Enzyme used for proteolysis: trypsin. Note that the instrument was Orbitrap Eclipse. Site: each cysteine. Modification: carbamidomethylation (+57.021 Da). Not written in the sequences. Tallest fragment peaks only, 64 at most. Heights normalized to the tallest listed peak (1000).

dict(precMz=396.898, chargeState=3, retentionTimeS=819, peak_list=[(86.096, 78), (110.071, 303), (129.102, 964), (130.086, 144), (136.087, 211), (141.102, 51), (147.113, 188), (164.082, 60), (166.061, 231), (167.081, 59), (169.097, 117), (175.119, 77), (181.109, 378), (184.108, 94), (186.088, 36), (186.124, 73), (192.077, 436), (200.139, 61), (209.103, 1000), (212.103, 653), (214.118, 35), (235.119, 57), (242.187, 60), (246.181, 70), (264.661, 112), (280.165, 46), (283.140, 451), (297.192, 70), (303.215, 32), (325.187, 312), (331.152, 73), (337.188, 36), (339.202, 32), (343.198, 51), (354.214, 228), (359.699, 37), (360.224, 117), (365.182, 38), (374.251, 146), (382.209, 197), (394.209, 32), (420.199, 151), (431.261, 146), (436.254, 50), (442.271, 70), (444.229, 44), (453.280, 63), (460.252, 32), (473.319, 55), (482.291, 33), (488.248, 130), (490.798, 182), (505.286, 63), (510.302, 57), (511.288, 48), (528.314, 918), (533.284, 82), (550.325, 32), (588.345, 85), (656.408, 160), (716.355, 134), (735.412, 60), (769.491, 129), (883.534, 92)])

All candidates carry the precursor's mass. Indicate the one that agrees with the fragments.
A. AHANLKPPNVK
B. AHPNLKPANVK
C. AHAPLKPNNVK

AHPNLKPANVK, labeled B.

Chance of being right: 99%
What each peak is:
mz,ion
86.096,imm. L/I
110.071,imm. H
129.102,y1-18
130.086,y1-17
141.102,int(PA-28)
147.113,y1
169.097,int(PA)
181.109,a2
184.108,int(PN-28)
186.088,int(AN)
186.124,int(NV-28)
209.103,b2
212.103,int(PN)
214.118,int(NV)
235.119,int(HP)
242.187,int(LK)
246.181,y2
264.661,y5^2
283.140,int(PAN)
297.192,int(KPA)
325.187,int(PNL)
343.198,y3-17
360.224,y3
382.209,int(PANV)
420.199,b4
431.261,y4
442.271,y8^2
453.280,int(PNLK)
490.798,y9^2
505.286,a5
511.288,y5-17
528.314,y5
533.284,b5
656.408,y6
769.491,y7
883.534,y8